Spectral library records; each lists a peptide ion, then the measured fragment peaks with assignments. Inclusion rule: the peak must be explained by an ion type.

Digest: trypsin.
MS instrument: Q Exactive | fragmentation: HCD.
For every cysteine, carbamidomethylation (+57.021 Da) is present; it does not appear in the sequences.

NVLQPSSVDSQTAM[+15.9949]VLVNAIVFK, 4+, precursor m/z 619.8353
101.072	13.9 (immonium Q)
120.081	25.9 (immonium F)
129.103	11.4 (y1-H2O+)
130.087	7.3 (y1-NH3+)
147.113	15.5 (y1+)
157.098	4.7 (int PS-CO)
157.134	3.1 (int AI-CO)
158.093	2.8 (int NA-CO)
159.113	7.3 (int SV-CO)
167.083	3.2 (int PS-H2O)
169.098	14.9 (int SV-H2O)
175.072	3.0 (int SS)
185.092	5.7 (int PS)
185.128	5.2 (int AI)
185.165	7.8 (int VL-CO)
186.089	6.8 (int NA)
186.124	100.0 (a2+)
187.108	5.6 (int SV)
203.067	3.9 (int DS)
213.160	7.2 (int VL)
214.119	83.9 (b2+)
215.103	4.3 (int VD)
216.098	5.9 (int SQ)
219.080	6.8 (int AM[+15.9949])
219.115	8.1 (int M[+15.9949]V-CO)
242.150	27.8 (int LQ)
247.112	4.9 (int M[+15.9949]V)
254.114	6.0 (int PSS-H2O)
272.125	2.7 (int PSS)
285.156	12.0 (int VNA)
294.182	26.2 (y2+)
299.172	14.0 (int NAI)
299.208	4.7 (a3+)
318.149	3.8 (int AM[+15.9949]V)
320.128	6.1 (int TAM[+15.9949])
327.203	37.1 (b3+)
360.197	3.7 (int M[+15.9949]VL)
371.193	2.8 (int PSSV)
393.250	22.8 (y3+)
398.242	17.0 (int LVNA)
419.194	2.8 (int TAM[+15.9949]V)
455.262	24.3 (b4+)
486.221	12.9 (int PSSVD)
506.335	8.0 (y4+)
577.373	8.7 (y5+)
674.385	3.0 (y6-NH3+)
691.418	27.0 (y6+)
708.367	4.4 (b7-H2O+)
726.380	5.2 (b7+)
790.484	34.0 (y7+)
903.567	22.7 (y8+)
1002.633	11.1 (y9+)
1085.668	3.5 (y10-CH4SO+)
1149.676	5.8 (y10+)
Certainty: firm

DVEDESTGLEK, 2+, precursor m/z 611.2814
102.056	10.6 (immonium E)
129.103	22.4 (y1-H2O+)
147.114	10.6 (y1+)
187.108	100.0 (a2+)
215.103	24.5 (b2+)
258.145	3.9 (y2-H2O+)
344.147	4.5 (b3+)
446.259	5.3 (y4+)
547.314	5.6 (y5+)
634.340	10.7 (y6+)
878.402	17.9 (y8+)
1007.454	24.1 (y9+)
Certainty: firm